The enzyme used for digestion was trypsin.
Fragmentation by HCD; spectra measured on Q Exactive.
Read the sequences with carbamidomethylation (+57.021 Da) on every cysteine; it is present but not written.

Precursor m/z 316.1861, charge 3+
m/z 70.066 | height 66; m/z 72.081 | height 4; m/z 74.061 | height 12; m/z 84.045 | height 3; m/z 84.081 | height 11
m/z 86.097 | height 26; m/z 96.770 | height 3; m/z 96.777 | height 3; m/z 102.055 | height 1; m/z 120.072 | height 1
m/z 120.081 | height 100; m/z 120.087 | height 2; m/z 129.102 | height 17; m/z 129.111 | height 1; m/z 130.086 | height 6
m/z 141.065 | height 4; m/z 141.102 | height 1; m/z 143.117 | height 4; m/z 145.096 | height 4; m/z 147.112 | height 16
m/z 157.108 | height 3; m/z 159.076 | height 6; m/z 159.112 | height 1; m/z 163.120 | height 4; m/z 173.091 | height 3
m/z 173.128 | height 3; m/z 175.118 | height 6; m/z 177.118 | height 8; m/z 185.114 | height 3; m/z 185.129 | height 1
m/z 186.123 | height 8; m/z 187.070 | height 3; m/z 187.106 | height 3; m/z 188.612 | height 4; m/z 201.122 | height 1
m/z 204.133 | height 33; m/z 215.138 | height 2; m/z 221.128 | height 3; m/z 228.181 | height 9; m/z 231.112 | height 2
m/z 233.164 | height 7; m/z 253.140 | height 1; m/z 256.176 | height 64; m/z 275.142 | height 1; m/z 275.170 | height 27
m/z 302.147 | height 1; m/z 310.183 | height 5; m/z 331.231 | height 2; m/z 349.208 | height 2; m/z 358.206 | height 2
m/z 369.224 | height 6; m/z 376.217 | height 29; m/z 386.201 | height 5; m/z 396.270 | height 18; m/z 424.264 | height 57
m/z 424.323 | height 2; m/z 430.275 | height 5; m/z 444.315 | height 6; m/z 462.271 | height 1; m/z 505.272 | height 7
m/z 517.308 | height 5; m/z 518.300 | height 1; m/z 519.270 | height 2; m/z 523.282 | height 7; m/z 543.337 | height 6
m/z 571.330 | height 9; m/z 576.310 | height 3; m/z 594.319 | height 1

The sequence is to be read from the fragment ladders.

A precursor at m/z 316.1861 with charge 3+ means a neutral mass of 945.536 Da.

With water plus a proton (19.018) as the starting point, the y ladder from the C-terminus reads:
y1 147.112: +128.094 = K
y2 204.133: +57.021 = G
y3 275.170: +71.037 = A
y4 376.217: +101.047 = T
y5 523.282: +147.065 = F
y6 594.319: +71.037 = A
Last y ion to MH+: 352.22 = a gap that this step does not resolve

b-ion series, N-terminus onward, starting at 1.007 (a proton):
b2 256.176: +255.169 = a gap (could be R + V, in either order)
b4 424.264: +168.088 = a gap (could be A + P, in either order)
b5 571.330: +147.066 = F

From b 256.176, y 594.319 and the neutral mass: 97.06 = P

That gives [255.169 Da]PAFTAGK; these steps do not settle the rest.

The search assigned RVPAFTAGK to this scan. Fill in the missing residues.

255.169 = RV (calculated 255.170)
Peptide mass: 945.540 Da (calculated).

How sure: 0.99
Annotated peaks:
147.112 y1
74.061 y1++
204.133 y2
275.170 y3
376.217 y4
188.612 y4++
523.282 y5
594.319 y6
256.176 b2
177.118 b3++
424.264 b4
571.330 b5
129.102 y1-H2O
130.086 y1-NH3
186.123 y2-H2O
187.106 y2-NH3
358.206 y4-H2O
505.272 y5-H2O
253.140 y5-H2O++
576.310 y6-H2O
120.081 b2-NH3++
129.111 a1
228.181 a2
396.270 a4
543.337 a5
310.183 p-H2O+++
145.096 TA-CO internal
173.091 TA internal
70.066 P immonium
72.081 V immonium
84.081 K-NH3 immonium